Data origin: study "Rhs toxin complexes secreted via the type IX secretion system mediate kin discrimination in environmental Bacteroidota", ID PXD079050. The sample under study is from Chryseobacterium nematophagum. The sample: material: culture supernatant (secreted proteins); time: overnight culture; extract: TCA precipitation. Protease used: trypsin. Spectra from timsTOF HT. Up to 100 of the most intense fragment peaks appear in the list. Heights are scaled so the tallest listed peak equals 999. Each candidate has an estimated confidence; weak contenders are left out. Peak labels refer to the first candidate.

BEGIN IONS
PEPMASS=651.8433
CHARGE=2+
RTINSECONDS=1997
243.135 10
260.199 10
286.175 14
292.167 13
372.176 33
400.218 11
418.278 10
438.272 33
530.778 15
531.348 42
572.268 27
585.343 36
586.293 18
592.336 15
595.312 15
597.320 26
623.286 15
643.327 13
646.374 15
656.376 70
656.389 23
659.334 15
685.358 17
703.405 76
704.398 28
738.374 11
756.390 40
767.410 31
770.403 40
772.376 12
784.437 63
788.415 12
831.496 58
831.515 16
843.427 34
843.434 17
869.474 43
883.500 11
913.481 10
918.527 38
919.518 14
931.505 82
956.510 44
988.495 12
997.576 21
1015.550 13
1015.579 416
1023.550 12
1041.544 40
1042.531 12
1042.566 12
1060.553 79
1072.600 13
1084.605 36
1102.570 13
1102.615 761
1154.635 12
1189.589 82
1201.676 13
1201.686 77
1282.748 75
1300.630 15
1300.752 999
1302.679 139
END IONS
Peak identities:
m/z 438.27: y3+
m/z 585.34: y4+
m/z 656.38: y5+
m/z 784.44: y6+
m/z 931.51: y7+
m/z 1060.55: y8+
m/z 530.78: y8++
m/z 1189.59: y9+
m/z 243.14: b2+
m/z 372.18: b3+
m/z 767.41: y6-NH3+
m/z 1042.53: y8-H2O+
m/z 586.29: y9-H2O++
m/z 643.33: precursor-NH3++
m/z 1302.68: precursor+
Peptide: LEEFQAFYKK
Estimated confidence: 90%
Modified residues: none; Formula: C63H91N13O17; Mass error: +5.0 ppm; Matched intensity: 18%; Stretches of unproven order: Y8-K10